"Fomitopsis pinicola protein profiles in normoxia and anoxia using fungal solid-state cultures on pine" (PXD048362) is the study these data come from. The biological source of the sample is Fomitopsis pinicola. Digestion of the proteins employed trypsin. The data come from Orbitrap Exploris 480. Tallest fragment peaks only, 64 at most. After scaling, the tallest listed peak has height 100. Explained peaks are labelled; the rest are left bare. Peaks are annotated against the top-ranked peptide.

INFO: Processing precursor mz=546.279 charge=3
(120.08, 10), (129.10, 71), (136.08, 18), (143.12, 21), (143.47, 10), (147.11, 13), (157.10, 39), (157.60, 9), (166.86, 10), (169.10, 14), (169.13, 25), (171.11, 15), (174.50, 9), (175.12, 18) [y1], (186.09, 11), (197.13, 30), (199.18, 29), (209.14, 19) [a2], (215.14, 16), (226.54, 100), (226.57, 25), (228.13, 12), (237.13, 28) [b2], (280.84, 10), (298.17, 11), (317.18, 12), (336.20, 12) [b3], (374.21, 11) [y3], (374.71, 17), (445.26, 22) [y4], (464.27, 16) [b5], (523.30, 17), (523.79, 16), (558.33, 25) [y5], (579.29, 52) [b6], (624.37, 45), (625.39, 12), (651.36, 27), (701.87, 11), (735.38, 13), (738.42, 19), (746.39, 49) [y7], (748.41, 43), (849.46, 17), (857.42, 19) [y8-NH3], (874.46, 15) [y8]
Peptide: HVVGADPSQGMLAQAR, very high
Modified residues: none; Formula: C68H113N23O22S; Matched intensity: 27%; From protein: Methyltransferase type 11 domain-containing protein (FOMPIDRAFT_1118218, S8FMF8); Neutral mass: 1635.815 Da
Likely co-fragmented peptide: GVAPVPAPVTPPAAQHK, 3+, precursor 546.31. Ions: y1 (147.11), b2 (157.10), b3 (228.13), y6 (651.36), y7 (748.41), y8 (849.46)